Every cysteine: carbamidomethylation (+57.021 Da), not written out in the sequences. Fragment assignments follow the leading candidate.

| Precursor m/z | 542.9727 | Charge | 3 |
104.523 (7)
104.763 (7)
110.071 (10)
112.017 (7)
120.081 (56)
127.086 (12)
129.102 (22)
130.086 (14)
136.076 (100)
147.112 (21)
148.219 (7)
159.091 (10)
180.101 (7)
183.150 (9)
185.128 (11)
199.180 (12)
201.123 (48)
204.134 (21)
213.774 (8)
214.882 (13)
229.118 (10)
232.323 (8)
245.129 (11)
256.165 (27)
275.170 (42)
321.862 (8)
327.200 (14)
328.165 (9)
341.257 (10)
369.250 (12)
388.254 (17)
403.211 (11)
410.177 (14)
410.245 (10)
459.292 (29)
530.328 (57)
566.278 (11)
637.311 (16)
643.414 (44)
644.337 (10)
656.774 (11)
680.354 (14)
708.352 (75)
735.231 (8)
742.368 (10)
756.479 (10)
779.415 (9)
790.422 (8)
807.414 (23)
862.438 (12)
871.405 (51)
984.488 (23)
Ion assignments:
147.112,y1+ +K
204.134,y2+ +G
275.170,y3+ +A
388.254,y4+ +L
459.292,y5+ +A
530.328,y6+ +A
643.414,y7+ +L
566.278,b4+
637.311,b5+ +A
708.352,b6+ +A
871.405,b7+ +Y
984.488,b8+ +L
129.102,y1-H2O+
130.086,y1-NH3+
807.414,b7-CH4SO+
680.354,a6+
185.128,internal LA
256.165,internal LAA
327.200,internal AALA
369.250,internal LLAA
136.076,Y immonium
First choice: M(ox)RYVAAYLLAALAGK (confident, 99%)
Chemical formula: C75H123N19O19S
Theoretical neutral mass: 1625.8963 Da
Backbone bonds with an ion: 11 of 14
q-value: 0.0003
Residues whose order the peaks leave open: M1-V4

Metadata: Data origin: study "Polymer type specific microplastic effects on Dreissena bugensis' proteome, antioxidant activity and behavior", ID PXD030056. The sample derives from Dreissena rostriformis bugensis. Conditions of this sample: material: digestive gland. The peptides come from proteins digested with trypsin. For these measurements the instrument was Q Exactive HF-X.